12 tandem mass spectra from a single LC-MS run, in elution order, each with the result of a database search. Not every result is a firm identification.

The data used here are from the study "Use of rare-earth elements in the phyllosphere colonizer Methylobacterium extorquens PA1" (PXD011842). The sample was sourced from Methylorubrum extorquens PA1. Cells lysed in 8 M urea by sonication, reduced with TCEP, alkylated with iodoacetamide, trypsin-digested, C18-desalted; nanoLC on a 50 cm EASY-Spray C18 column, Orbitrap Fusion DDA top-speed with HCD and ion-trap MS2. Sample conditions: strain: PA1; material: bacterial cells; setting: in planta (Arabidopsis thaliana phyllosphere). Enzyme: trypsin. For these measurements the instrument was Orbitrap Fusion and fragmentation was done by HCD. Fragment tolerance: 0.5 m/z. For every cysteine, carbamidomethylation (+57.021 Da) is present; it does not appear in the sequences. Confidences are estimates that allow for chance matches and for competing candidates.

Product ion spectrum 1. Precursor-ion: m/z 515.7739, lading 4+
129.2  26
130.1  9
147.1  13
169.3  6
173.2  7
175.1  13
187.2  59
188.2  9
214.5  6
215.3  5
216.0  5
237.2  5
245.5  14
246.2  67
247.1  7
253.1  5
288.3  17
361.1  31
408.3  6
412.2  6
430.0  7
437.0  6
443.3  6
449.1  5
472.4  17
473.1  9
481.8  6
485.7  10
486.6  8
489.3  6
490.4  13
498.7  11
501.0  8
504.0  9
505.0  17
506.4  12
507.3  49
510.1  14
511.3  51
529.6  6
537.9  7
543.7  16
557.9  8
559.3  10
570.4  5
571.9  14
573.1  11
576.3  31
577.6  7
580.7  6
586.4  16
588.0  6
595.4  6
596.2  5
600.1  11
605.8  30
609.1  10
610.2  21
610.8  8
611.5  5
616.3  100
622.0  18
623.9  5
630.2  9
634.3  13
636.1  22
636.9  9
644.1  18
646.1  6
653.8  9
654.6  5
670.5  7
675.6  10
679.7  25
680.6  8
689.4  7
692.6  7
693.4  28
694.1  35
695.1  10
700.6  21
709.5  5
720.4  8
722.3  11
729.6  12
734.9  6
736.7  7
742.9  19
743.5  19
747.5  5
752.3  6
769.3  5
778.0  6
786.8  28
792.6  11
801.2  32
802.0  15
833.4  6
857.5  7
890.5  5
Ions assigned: 175.1 y1 +R, 246.2 y2 +A, 610.2 y10²⁺, 187.2 b2 +SV, 557.9 b10²⁺, 636.1 b11²⁺ +R, 801.2 b14²⁺ +DTD, 693.4 b12²⁺ or y12-H2O²⁺, 511.3 precursor-H2O⁴⁺
Proposed peptides:
* SVAERLQGCLRDTDLVAR isolated at M+1 (firm, 99%)

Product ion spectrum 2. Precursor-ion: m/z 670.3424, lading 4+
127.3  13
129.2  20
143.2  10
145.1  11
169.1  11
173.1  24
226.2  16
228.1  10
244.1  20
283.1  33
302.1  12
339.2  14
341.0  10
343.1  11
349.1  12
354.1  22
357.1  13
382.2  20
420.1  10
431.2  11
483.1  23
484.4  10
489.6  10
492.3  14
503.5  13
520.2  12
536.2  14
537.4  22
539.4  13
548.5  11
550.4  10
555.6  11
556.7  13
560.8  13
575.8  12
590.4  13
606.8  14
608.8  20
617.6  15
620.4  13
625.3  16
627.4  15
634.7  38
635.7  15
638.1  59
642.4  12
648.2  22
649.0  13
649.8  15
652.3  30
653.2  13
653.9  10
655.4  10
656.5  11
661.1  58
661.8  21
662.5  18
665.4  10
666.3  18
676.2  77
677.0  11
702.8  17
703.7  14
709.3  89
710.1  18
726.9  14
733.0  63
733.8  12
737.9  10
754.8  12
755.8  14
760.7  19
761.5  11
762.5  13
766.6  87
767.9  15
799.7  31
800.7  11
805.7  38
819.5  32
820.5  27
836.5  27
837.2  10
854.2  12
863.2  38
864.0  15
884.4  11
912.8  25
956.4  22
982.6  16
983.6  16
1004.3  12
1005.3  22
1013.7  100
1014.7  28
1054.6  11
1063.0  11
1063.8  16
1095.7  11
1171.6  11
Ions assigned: 343.1 y3 +APR, 661.1 y12²⁺, 754.8 y14²⁺ +ST, 805.7 y15²⁺ +T, 863.2 y16²⁺ +D, 912.8 y17²⁺ +V, 638.1 y18³⁺ +S, 1013.7 y19²⁺ +N(deam), 676.2 y19³⁺, 1063.0 y20²⁺ +V, 709.3 y20³⁺, 733.0 y21³⁺ +A, 766.6 y22³⁺ +T, 799.7 y23³⁺ +V, 283.1 b3 +GPQ, 382.2 b4 +V, 483.1 b5 +T, 536.2 b6-H2O
Proposed peptides:
* GPQVTAVN(deam)SVDTSTAEAAPPRREAPR (speculative, 35%)
* other (fair, 65%)

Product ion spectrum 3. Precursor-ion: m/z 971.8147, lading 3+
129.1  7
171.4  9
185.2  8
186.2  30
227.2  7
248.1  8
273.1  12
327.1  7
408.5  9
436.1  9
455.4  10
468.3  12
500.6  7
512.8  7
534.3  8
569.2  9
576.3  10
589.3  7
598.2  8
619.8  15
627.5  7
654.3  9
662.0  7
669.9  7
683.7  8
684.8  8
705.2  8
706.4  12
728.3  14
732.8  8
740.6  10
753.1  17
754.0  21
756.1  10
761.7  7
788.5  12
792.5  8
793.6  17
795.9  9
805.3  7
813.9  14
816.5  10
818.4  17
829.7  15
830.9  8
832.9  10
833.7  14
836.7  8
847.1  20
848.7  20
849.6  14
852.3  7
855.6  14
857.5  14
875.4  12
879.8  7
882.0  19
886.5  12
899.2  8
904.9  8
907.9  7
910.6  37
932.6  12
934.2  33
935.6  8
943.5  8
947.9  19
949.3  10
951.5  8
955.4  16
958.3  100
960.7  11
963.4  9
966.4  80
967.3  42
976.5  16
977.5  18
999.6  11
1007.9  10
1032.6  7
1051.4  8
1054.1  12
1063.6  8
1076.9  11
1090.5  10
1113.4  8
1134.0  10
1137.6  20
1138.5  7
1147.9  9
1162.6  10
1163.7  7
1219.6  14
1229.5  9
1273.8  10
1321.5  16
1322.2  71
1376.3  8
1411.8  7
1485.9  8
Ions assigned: 248.1 y2 +TK, 976.5 y12, 1162.6 y14 +SV, 1219.6 y15 +G, 753.1 y18²⁺ +PST, 1229.5 y27²⁺, 934.2 y31³⁺, 186.2 b2 +(carb)-AA, 273.1 b3 +S, 512.8 b10²⁺, 669.9 b13²⁺ +NEA, 754.0 b15²⁺ +AP, 1090.5 b24²⁺, 847.1 b28³⁺, 129.1 y1-H2O, 960.7 b20-H2O²⁺, 788.5 y19²⁺ or b16-H2O²⁺, 1321.5 y29²⁺ or b13-NH3, 1163.7 y14 iso1
Proposed peptides:
* (carb)-AASPSPAKDRNEAAPSTGSVGAGGLTGSGATK (speculative, 35%)
* other (fair, 65%)

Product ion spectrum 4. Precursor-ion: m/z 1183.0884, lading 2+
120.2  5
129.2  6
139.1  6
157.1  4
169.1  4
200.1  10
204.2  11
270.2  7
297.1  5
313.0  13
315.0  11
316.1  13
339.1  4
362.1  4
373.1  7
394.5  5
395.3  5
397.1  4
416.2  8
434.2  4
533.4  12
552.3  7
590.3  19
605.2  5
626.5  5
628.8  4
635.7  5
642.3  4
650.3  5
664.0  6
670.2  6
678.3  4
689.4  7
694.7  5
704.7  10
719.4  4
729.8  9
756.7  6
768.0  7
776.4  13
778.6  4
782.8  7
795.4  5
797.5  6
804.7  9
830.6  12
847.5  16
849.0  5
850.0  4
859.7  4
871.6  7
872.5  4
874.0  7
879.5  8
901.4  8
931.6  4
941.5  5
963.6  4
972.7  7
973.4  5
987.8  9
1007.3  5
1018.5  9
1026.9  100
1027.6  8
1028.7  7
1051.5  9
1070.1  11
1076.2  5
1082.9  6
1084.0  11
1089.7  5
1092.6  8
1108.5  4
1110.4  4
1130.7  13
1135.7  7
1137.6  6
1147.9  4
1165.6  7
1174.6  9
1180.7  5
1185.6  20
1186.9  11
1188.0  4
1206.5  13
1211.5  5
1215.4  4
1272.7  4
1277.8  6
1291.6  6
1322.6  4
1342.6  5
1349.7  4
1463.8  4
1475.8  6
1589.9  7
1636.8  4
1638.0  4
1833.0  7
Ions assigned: 204.2 y2 +GK, 434.2 y4 +TE, 533.4 y5 +V, 590.3 y6 +G, 689.4 y7 +V, 776.4 y8 +S, 847.5 y9 +A, 1185.6 y12 +PQI, 1026.9 y19²⁺, 1084.0 y20²⁺ +I, 200.1 b2 +AK, 1051.5 b9, 1833.0 b17, 316.1 y3-NH3, 416.2 y4-H2O, 879.5 b16-H2O²⁺
Proposed peptides:
* AKIPGCTYCQ(deam)PQIASVGVTEGK (tentative, 60%)
* AKIPGCTYCQPQIASVGVTEGK isolated at M+1 (speculative, 30%)
The extra dalton could be deamidation or an isotope peak.

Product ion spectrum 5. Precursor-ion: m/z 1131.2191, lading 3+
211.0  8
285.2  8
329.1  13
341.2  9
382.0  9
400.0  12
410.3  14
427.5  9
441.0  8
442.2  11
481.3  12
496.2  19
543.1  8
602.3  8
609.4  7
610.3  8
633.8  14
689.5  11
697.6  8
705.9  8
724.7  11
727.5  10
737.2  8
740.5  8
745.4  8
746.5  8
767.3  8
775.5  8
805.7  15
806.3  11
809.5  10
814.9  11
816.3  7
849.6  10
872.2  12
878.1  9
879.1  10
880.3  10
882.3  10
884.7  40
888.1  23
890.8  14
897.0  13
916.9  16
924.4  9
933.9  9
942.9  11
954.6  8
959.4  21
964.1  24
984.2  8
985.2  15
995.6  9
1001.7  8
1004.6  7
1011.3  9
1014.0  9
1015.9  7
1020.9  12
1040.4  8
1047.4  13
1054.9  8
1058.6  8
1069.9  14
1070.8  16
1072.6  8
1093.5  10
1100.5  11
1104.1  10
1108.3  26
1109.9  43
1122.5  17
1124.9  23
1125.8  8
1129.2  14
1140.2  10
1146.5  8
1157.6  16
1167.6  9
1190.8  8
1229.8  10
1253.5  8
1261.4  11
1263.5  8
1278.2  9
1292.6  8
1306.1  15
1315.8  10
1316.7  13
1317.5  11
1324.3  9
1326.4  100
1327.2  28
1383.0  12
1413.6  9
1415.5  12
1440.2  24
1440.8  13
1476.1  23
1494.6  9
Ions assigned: no ion series assigned
Proposed peptides: no reliable match

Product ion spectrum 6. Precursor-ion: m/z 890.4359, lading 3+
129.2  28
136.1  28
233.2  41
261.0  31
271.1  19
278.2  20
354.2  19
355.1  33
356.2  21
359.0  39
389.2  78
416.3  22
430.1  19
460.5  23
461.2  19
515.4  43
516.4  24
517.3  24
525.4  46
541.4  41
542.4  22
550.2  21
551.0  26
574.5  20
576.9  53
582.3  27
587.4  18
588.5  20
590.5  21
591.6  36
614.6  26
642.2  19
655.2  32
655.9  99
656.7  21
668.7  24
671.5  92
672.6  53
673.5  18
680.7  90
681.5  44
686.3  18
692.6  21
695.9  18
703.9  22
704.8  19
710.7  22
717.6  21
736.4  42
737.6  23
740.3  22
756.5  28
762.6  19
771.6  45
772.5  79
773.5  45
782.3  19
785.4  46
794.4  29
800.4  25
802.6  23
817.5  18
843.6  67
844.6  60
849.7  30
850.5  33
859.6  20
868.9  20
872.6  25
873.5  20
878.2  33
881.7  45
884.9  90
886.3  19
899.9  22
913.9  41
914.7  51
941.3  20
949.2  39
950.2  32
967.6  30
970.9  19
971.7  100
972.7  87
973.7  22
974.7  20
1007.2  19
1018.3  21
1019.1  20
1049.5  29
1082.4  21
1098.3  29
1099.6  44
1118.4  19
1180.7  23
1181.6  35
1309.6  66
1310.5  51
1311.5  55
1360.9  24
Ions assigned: 515.4 y5, 614.6 y6 +V, 671.5 y7 +G, 772.5 y8 +T, 843.6 y9 +A, 914.7 y10 +A, 971.7 y11 +G, 1099.6 y12 +Q, 680.7 y14²⁺ +PY, 261.0 b2 +ME, 736.4 b6, 1180.7 b10, 1309.6 b11 +E, 703.9 b12²⁺ +P, 785.4 b13²⁺ +Y, 849.7 b14²⁺ +Q, 878.2 b15²⁺ +G, 913.9 b16²⁺ +A, 949.2 b17²⁺ +A, 582.3 b5-NH3, 1049.5 b9-H2O, 233.2 a2, 136.1 imm. Y, 672.6 y7 iso1, 773.5 y8 iso1, 1310.5 b11 iso1
Proposed peptides:
* MESHNHPSFIEPYQGAATGVGGILR isolated at M+1 (fair, 80%)
* MESHNHPSFIEPYQ(deam)GAATGVGGILR (speculative, 5%)
* other (speculative, 15%)
The extra dalton could be deamidation or an isotope peak.

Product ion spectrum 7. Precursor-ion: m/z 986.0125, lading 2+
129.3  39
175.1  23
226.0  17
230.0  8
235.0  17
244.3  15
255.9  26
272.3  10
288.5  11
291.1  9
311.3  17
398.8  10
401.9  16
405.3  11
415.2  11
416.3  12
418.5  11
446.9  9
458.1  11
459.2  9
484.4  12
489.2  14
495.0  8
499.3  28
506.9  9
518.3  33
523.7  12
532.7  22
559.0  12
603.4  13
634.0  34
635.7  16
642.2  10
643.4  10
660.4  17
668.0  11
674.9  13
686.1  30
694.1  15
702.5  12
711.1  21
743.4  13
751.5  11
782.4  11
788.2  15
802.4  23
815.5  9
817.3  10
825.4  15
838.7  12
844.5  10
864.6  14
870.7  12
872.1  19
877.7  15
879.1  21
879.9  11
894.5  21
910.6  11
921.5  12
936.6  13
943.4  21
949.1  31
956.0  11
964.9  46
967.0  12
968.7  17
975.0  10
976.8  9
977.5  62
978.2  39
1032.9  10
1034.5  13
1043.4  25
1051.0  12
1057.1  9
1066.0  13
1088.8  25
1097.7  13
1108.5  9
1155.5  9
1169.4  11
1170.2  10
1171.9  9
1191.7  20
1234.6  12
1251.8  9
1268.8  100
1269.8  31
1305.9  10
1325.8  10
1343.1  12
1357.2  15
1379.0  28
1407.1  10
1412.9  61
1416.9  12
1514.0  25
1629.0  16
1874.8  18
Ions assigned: 175.1 y1 +R, 405.3 y3 +TE, 518.3 y4 +L, 702.5 y6 +AI, 815.5 y7 +I, 943.4 y8 +Q, 1171.9 y10 +EV, 1268.8 y11 +P, 1412.9 y13 +GS, 1514.0 y14 +T, 1629.0 y15 +D, 879.1 y16²⁺ +K, 458.1 b4, 782.4 b8-H2O, 1251.8 y11-NH3 or b12-H2O, 977.5 precursor-H2O²⁺
Proposed peptides:
* (carb)-GNKDTGSPEVQIAILTER (good, 85%)
* other (speculative, 15%)

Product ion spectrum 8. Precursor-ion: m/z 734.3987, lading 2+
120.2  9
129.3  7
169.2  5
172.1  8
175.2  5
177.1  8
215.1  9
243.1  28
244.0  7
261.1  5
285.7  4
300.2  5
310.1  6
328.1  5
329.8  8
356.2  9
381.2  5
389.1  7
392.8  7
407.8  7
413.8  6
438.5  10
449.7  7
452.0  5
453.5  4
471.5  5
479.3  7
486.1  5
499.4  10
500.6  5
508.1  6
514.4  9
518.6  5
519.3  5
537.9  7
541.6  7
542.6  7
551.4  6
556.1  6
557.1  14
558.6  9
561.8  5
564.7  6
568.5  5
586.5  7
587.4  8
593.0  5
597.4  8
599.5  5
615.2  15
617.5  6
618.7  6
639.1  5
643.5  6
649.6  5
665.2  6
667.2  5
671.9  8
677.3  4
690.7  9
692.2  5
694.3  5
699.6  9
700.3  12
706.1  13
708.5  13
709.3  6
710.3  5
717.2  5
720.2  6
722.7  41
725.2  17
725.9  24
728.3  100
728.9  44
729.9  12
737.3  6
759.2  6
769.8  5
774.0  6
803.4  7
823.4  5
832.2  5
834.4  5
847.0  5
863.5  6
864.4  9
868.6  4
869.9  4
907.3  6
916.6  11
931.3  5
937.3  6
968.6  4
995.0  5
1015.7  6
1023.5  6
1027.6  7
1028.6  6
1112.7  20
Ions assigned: 175.2 y1 +R, 803.4 y8, 916.6 y9 +L, 1015.7 y10 +V, 1112.7 y11 +P, 557.1 y11²⁺, 172.1 b2 +(carb)-AG, 243.1 b3 +A, 356.2 b4 +L, 499.4 y10-H2O²⁺, 215.1 a3, 708.5 a8, 725.2 precursor-H2O²⁺
Proposed peptides:
* (carb)-AGALPVLANEGGLSR (good, 85%)
* other (speculative, 15%)

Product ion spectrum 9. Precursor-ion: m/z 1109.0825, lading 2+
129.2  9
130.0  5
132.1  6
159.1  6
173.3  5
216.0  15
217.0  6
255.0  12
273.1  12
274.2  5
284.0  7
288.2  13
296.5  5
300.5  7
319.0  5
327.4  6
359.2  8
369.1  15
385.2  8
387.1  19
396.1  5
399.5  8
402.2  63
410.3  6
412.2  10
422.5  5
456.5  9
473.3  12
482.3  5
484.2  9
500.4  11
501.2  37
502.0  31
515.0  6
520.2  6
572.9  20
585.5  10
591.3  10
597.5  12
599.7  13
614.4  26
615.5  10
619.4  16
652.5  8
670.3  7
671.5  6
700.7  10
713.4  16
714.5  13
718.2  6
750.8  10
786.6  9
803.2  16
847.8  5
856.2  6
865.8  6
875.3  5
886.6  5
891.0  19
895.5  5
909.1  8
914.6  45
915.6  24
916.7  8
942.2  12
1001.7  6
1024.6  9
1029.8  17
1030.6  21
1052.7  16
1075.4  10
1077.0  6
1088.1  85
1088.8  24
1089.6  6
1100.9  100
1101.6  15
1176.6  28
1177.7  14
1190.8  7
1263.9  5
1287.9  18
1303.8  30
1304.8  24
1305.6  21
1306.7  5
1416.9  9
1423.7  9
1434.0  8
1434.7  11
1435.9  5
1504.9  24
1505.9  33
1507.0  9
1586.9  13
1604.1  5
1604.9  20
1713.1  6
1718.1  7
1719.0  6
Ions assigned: 619.4 y5, 914.6 y8 +PVV, 1029.8 y9 +D, 1176.6 y10 +F, 1504.9 y13 +AEK, 1001.7 y18²⁺, 273.1 b3 +(carb)-ATG, 402.2 b4 +E, 501.2 b5 +V, 614.4 b6 +L, 713.4 b7 +V, 1303.8 b12, 1713.1 b16, 129.2 y1-H2O, 1416.9 y12-NH3, 1586.9 y14-NH3, 385.2 b4-NH3, 895.5 b9-H2O, 1024.6 b10-NH3, 473.3 a5, 159.1 imm. W, 615.5 b6 iso1, 915.6 y8 iso1, 1177.7 y10 iso1
Proposed peptides:
* (carb)-ATGEVLVAEKFDPVVNWATK (good, 90%)

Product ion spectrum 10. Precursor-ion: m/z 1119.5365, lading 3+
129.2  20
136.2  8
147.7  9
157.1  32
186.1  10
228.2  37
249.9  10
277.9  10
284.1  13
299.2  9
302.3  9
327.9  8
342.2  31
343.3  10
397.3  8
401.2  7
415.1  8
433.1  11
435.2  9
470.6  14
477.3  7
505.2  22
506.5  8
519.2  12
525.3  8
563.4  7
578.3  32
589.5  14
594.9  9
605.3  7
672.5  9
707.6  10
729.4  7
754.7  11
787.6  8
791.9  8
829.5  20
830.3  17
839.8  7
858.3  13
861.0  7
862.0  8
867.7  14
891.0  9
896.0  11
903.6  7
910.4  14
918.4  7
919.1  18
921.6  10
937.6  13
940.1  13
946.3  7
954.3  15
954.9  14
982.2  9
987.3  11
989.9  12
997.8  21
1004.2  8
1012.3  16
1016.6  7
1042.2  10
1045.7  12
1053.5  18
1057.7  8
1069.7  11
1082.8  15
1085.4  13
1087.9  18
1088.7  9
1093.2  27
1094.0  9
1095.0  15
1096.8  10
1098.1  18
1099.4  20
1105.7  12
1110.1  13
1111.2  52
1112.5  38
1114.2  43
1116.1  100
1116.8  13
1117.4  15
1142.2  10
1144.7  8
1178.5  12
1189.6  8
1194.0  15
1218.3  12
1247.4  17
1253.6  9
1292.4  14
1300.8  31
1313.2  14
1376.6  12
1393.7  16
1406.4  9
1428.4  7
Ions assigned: 829.5 y7, 1376.6 y12, 1111.2 y20²⁺, 1189.6 y22²⁺ +GV, 1218.3 y23²⁺ +G, 157.1 b1 +(carb)-L, 228.2 b2 +A, 342.2 b3 +N, 505.2 b4 +Y, 1313.2 b25²⁺, 477.3 a4, 578.3 a5, 129.2 a1 or y1-H2O, 136.2 imm. Y
Proposed peptides:
* (carb)-LANYTQMGGGVVVFSLDGKGPYDDPNVGEWK (tentative, 40%)
* other (tentative, 60%)

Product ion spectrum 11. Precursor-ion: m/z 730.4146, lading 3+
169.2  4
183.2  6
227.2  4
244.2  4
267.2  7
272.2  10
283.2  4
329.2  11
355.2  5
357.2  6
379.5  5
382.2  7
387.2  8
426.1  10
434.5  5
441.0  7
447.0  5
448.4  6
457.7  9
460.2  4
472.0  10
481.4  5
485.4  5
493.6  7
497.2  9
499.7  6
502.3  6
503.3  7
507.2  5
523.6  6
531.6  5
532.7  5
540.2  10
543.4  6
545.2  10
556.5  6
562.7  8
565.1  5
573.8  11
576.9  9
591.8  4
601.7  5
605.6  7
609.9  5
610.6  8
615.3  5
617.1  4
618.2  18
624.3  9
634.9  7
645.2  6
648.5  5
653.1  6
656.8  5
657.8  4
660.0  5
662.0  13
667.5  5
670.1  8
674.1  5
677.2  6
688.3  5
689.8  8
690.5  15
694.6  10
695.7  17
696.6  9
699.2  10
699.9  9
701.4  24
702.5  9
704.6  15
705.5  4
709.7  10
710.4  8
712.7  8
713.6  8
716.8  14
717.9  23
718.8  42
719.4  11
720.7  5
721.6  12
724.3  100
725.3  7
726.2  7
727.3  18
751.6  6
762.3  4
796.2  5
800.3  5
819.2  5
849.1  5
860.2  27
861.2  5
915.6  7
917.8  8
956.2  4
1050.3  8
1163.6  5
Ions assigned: 618.2 y6, 556.5 y11²⁺, 670.1 y14²⁺ +AGV, 719.4 y15²⁺ +V, 860.2 y18²⁺ +PAI, 573.8 y18³⁺, 244.2 b2 +(carb)-VT, 357.2 b3 +I, 701.4 b14²⁺, 329.2 a3, 540.2 b11²⁺ or a5
Proposed peptides:
* (carb)-VTINPAIVAGVSHVIGSVEVGK (speculative, 25%)
* other (fair, 75%)

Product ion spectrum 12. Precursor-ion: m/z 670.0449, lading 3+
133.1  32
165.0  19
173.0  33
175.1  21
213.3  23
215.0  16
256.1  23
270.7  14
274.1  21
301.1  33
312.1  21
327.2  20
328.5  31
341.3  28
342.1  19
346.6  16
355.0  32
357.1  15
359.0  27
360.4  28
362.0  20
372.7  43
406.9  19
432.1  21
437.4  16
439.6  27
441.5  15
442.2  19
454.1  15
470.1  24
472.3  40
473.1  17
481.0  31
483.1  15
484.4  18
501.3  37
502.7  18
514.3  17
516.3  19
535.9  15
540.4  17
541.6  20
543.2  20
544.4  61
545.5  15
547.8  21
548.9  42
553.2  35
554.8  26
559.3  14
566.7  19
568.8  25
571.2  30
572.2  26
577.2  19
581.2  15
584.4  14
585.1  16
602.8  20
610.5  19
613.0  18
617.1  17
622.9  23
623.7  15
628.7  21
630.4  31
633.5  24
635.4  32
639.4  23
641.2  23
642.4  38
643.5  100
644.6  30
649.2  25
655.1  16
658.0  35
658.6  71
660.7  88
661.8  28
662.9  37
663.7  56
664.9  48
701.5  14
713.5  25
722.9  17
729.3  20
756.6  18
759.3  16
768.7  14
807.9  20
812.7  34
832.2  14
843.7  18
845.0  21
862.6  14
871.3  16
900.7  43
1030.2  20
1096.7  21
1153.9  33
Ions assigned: 175.1 y1 +R, 544.4 y5, 643.5 y6 +V, 756.6 y7 +L, 843.7 y8 +S, 900.7 y9 +G, 1096.7 y11 +PV, 548.9 y11²⁺, 1153.9 y12 +G, 613.0 y13²⁺ +A, 173.0 b1 +(carb)-E, 274.1 b2 +T, 472.3 b4 +VV, 571.2 b5 +V, 642.4 b6 +A, 713.5 b7 +A, 554.8 b12²⁺, 256.1 b2-H2O, 473.1 b4 iso1, 545.5 y5 iso1, 644.6 y6 iso1
Proposed peptides:
* (carb)-ETVVVAAAAGPVGSLVGQIAR (good, 85%)
* other (speculative, 15%)